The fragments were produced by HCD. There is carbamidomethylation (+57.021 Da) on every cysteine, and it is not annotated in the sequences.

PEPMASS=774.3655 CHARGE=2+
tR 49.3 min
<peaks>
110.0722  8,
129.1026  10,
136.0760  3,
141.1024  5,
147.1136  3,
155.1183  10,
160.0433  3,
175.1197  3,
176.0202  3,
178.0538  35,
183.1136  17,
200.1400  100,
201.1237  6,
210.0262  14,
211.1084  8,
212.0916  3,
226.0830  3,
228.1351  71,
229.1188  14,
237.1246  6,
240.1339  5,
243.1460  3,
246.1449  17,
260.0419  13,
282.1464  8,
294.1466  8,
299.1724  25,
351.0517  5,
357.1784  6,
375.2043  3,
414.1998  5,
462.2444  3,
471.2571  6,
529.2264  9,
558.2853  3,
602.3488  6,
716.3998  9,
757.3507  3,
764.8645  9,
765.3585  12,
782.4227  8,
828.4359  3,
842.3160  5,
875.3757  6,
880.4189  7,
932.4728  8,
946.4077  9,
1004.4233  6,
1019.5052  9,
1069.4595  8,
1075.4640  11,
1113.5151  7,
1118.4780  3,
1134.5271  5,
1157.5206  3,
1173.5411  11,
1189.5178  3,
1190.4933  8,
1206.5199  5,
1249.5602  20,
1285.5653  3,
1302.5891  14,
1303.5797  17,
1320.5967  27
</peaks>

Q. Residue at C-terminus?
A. The residue is leucine or isoleucine (L/I).

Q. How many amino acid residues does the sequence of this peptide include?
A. 14 amino acid residues.

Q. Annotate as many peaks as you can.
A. 246.1449 is y2; 602.3488 is y5; 716.3998 is y6; 932.4728 is y8; 1019.5052 is y9; 1134.5271 is y10; 1249.5602 is y11; 1320.5967 is y12; 228.1351 is b2; 299.1724 is b3; 414.1998 is b4; 529.2264 is b5; 1173.5411 is b11; 1302.5891 is b12; 229.1188 is y2-NH3; 357.1784 is y3-H2O; 1303.5797 is y12-NH3; 211.1084 is b2-NH3; 282.1464 is b3-NH3; 1285.5653 is b12-NH3; 200.1400 is a2; 765.3585 is parent-H2O++; 243.1460 is internal-NK; 471.2571 is internal-ENKV

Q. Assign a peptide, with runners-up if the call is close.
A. {"NLADDSSENKVENL": "firm, 99%"}

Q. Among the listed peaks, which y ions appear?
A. y2, y5, y6, y8, y9, y10, y11 and y12.